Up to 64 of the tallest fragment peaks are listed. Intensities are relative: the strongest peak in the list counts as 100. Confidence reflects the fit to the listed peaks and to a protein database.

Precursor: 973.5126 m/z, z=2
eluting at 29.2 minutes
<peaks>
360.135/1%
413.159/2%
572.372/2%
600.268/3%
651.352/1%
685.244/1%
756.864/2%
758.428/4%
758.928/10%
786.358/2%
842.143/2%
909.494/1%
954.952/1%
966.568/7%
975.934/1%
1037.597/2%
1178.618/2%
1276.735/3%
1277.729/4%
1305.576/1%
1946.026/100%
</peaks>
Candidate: [+42.0106]-SETAPAAPAAAPPAEKTPVK (prob. 90%)
Calculated mass: 1945.0157 Da; Backbone bonds with an ion: 6 of 19; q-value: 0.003; Residues whose order the peaks leave open: S1-T3, P5-A7, P8-A10, P12-E15, K16-K20
Peak annotations:
* 572.372 = y5
* 966.568 = y9
* 1037.597 = y10
* 1276.735 = y13
* 758.428 = y16++
* 360.135 = b3
* 413.159 = b4-H2O
* 1946.026 = precursor
* 1277.729 = y13 M+1

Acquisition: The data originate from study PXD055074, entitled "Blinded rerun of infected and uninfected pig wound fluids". Species of origin: Sus scrofa domesticus. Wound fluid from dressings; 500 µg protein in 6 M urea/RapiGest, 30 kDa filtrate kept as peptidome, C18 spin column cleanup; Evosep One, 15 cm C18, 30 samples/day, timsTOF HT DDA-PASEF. Conditions of this sample: material: wound fluid from dressing; time: 24 hours post infection (day 1); extract: endogenous peptides (30 kDa filtrate). The digesting enzyme was trypsin. Run on timsTOF HT.